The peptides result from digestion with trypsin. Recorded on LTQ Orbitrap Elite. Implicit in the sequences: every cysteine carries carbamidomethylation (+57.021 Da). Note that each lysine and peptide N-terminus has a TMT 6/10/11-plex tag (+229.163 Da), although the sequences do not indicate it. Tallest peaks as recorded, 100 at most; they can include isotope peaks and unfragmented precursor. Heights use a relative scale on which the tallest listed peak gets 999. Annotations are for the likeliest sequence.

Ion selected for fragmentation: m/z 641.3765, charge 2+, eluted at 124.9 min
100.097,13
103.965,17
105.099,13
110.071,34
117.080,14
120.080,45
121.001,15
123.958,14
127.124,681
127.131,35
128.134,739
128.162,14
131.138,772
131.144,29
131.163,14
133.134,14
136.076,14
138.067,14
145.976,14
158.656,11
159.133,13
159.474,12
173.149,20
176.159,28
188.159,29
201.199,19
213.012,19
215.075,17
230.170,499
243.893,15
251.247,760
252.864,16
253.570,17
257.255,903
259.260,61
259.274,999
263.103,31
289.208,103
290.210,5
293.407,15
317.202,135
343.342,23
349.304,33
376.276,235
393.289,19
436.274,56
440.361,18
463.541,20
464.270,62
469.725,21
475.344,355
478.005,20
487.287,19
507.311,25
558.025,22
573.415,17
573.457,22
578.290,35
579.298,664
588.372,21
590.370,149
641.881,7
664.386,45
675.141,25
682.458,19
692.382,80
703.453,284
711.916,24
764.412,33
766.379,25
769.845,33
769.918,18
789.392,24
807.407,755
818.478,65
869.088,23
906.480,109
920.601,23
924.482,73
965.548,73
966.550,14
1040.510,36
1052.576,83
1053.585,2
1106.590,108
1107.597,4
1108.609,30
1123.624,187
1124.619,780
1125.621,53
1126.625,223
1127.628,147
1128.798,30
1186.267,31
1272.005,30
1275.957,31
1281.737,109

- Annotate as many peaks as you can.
  376.276,y1
475.344,y2
590.370,y3
703.453,y4
818.478,y5
965.548,y6
317.202,b1
464.270,b2
579.298,b3
692.382,b4
807.407,b5
906.480,b6
789.392,b5-H2O
289.208,a1
436.274,a2
664.386,a4
1281.737,p
120.080,F immonium
230.170,intact tag
127.124,reporter ion
127.131,reporter ion
128.134,reporter ion
131.138,reporter ion
131.144,reporter ion
290.210,a1 isotope
966.550,y6 isotope

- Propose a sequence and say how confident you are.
  - SFDIDVK (near certain)

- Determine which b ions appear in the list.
  b1, b2, b3, b4, b5 and b6.

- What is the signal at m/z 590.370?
  m/z 590.370, ion y3, the last 3 residues (DVK), charge 1+.

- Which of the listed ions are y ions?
  y1, y2, y3, y4, y5 and y6.

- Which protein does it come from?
  Poly [ADP-ribose] polymerase (MGAL_10B072802, A0A8B6CNC1), residues 202 to 208.